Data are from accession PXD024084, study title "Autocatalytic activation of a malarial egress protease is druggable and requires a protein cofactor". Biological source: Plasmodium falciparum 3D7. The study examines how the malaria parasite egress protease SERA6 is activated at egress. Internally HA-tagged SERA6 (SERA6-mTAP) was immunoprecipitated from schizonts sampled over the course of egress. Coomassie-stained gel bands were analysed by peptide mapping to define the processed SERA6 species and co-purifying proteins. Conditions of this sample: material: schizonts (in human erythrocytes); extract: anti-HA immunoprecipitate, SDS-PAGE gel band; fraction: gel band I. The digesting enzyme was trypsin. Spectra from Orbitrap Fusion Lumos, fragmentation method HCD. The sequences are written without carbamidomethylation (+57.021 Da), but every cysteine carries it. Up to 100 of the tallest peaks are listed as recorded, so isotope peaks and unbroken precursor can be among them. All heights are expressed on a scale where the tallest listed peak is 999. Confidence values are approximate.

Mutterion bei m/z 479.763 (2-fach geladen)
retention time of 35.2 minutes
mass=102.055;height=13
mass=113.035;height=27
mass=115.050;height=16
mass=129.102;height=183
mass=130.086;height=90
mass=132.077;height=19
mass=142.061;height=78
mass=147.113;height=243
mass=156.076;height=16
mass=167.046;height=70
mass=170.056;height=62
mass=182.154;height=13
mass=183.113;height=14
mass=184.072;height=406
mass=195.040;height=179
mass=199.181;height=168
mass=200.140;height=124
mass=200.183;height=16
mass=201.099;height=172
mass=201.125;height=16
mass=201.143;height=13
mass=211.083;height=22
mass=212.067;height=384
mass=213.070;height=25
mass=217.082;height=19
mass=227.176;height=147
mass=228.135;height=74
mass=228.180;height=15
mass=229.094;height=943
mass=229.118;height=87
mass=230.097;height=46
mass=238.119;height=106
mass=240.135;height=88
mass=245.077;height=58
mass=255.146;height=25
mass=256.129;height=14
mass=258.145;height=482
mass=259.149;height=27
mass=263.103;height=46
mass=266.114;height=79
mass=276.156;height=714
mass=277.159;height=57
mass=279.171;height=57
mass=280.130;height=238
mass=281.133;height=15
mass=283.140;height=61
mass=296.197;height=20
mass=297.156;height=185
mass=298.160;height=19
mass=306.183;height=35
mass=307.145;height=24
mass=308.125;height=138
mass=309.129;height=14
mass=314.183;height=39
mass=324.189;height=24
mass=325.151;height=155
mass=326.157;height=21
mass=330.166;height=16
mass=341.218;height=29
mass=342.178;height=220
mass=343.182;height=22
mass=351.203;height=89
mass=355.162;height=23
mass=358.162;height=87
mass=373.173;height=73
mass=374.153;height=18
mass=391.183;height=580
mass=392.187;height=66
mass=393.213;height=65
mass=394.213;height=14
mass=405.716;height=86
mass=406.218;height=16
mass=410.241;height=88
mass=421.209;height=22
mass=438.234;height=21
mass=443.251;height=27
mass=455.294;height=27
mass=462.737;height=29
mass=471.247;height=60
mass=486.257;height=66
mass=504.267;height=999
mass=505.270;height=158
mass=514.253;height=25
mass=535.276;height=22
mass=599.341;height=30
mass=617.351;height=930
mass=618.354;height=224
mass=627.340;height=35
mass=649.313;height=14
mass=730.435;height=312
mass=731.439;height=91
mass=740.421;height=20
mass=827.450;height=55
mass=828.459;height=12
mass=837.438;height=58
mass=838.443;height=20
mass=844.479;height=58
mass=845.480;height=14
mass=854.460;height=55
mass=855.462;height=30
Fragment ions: 147.113 y1 +K | 276.156 y2 +E | 391.183 y3 +D | 504.267 y4 +L | 617.351 y5 +I | 730.435 y6 +I | 844.479 y7 +N | 229.094 b2 +NN | 342.178 b3 +I | 129.102 y1-H2O | 130.086 y1-NH3 | 258.145 y2-H2O | 373.173 y3-H2O | 374.153 y3-NH3 | 486.257 y4-H2O | 599.341 y5-H2O | 827.450 y7-NH3 | 211.083 b2-H2O | 212.067 b2-NH3 | 325.151 b3-NH3 | 438.234 b4-NH3 | 201.099 a2 | 314.183 a3 | 471.247 parent-NH3(2+) | 199.181 internal-II-CO | 200.140 internal-NI-CO | 201.125 internal-LD-CO | 217.082 internal-DE-CO | 227.176 internal-II | 228.135 internal-NI | 229.118 internal-LD | 245.077 internal-DE | 341.218 internal-NII | 358.162 internal-LDE | 102.055 immonium E | 200.183 internal-II-CO M+1 | 213.070 b2-NH3 M+1 | 228.180 internal-II M+1 | 230.097 b2 M+1 | 259.149 y2-H2O M+1 | 277.159 y2 M+1 | 326.157 b3-NH3 M+1 | 343.182 b3 M+1 | 392.187 y3 M+1 | 505.270 y4 M+1 | 618.354 y5 M+1 | 731.439 y6 M+1 | 828.459 y7-NH3 M+1 | 845.480 y7 M+1
Peptide matches:
* NNIILDEK 0.99
Modifications: none
Elemental formula: C41H71N11O15
Theoretical neutral mass: 957.5131 Da
From protein: Merozoite surface protein MSA180 (PF3D7_1014100, Q8IJQ4)
Protein positions: 1263-1270
Peptide ends: one end was not made by the enzyme